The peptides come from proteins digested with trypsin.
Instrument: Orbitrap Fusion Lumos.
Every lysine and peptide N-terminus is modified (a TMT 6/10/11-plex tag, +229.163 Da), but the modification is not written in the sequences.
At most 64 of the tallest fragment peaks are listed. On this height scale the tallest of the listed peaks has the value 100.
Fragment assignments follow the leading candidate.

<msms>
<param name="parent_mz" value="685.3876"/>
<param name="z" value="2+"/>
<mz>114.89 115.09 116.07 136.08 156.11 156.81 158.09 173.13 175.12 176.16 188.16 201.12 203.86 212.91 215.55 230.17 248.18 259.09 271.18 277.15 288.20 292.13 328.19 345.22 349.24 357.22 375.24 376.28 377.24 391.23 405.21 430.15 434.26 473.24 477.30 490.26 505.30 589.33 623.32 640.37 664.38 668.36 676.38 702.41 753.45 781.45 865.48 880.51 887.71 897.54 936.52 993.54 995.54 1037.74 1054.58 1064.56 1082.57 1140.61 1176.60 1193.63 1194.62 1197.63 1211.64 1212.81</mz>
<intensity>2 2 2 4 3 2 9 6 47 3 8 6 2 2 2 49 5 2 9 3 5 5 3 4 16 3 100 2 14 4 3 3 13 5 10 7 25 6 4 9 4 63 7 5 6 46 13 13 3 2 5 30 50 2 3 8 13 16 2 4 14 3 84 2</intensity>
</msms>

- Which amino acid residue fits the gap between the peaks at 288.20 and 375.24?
  A difference of 87.04 is observed; it matches serine (S), residue mass 87.03.

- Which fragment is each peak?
  175.12 = y1 +R, 288.20 = y2 +L, 375.24 = y3 +S, 490.26 = y4 +D, 589.33 = y5 +V, 702.41 = y6 +I, 865.48 = y7 +Y, 936.52 = y8 +A, 993.54 = y9 +G, 377.24 = b1 +F, 434.26 = b2 +G, 505.30 = b3 +A, 668.36 = b4 +Y, 781.45 = b5 +I, 880.51 = b6 +V, 995.54 = b7 +D, 1082.57 = b8 +S, 158.09 = y1-NH3, 271.18 = y2-NH3, 357.22 = y3-H2O, 473.24 = y4-NH3, 1064.56 = b8-H2O, 349.24 = a1, 477.30 = a3, 640.37 = a4, 753.45 = a5, 1054.58 = a8, 676.38 = p-H2O^2+, 173.13 = SL-CO internal, 201.12 = SL internal, 277.15 = YI internal, 292.13 = GAY internal, 328.19 = IVD internal, 405.21 = GAYI internal, 136.08 = Imm-Y, 230.17 = intact tag

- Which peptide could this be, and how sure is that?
  FGAYIVDSLR - 0.99

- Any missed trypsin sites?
  There are none.

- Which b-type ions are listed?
  b1, b2, b3, b4, b5, b6, b7 and b8.

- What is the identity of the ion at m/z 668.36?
  At m/z 668.36: b4, corresponding to the first 4 residues (FGAY), charge 1+.